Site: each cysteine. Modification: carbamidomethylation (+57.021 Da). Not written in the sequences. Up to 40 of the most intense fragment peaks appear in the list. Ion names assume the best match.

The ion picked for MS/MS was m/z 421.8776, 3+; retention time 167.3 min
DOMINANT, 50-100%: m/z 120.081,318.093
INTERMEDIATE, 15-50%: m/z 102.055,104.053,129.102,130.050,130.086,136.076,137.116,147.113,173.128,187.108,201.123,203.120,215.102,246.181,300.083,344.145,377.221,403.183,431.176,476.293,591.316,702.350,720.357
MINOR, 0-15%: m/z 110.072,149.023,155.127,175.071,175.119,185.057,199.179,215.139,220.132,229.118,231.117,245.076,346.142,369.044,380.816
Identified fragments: 147.113 (y1); 246.181 (y2); 377.221 (y3); 476.293 (y4); 591.316 (y5); 720.357 (y6); 318.093 (b3); 431.176 (b4); 129.102 (y1-H2O); 130.086 (y1-NH3); 702.350 (y6-H2O); 185.057 (b2-H2O); 300.083 (b3-H2O); 175.071 (a2); 403.183 (a4); 187.108 (int(DV-CO)); 201.123 (int(DI-CO)); 203.120 (int(VM-CO)); 215.102 (int(DV)); 229.118 (int(DI)); 231.117 (int(VM)); 245.076 (int(ED)); 344.145 (int(EDV)); 346.142 (int(DVM)); 102.055 (imm(E)); 104.053 (imm(M))
Top hit: DSDIIEDVMVK
Match confidence: 0.99
PTMs: none; Elemental formula: C53H90N12O21S; Explained intensity: 73%; Measured neutral mass: 1262.611 Da; Stretches of unproven order: D1-D3

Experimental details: The biological material was derived from Homo sapiens. Experimental condition: material: prostate tissue (FFPE); method: Super-SILAC spike-in, Q Exactive; extract: whole cell protein extract, FASP, SAX fractionated. Proteins were subjected to digestion with trypsin. For these spectra the fragmentation method was HCD.